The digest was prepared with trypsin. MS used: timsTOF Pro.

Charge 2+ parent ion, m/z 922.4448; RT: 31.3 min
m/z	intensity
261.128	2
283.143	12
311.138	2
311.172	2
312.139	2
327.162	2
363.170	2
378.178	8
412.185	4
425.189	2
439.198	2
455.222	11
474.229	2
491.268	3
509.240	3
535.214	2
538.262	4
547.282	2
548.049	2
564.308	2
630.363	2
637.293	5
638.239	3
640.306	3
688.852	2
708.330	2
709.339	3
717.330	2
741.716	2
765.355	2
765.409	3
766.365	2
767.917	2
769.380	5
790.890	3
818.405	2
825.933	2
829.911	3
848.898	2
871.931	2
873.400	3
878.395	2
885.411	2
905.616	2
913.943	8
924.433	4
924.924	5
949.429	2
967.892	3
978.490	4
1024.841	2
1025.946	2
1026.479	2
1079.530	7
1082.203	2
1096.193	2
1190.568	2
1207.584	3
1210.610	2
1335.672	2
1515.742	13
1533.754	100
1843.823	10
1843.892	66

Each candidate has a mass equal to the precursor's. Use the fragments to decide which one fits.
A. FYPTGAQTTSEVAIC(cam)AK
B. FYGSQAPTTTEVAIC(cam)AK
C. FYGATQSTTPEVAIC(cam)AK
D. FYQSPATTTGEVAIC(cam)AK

Answer: A

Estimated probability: 0.99
Ions assigned: a2 (283.14), b2 (311.14), y3 (378.18), internal-PTGAQ (455.22), y4-NH3 (474.23), y4 (491.27), b4 (509.24), b6 (637.29), b7 (765.36), y16(2+) (848.90), precursor-NH3(2+) (913.94), b9-H2O (949.43), y9 (978.49), y10 (1079.53), y11-NH3 (1190.57), y11 (1207.58), y13 (1335.67), y15-H2O (1515.74), y15 (1533.75), precursor (1843.89)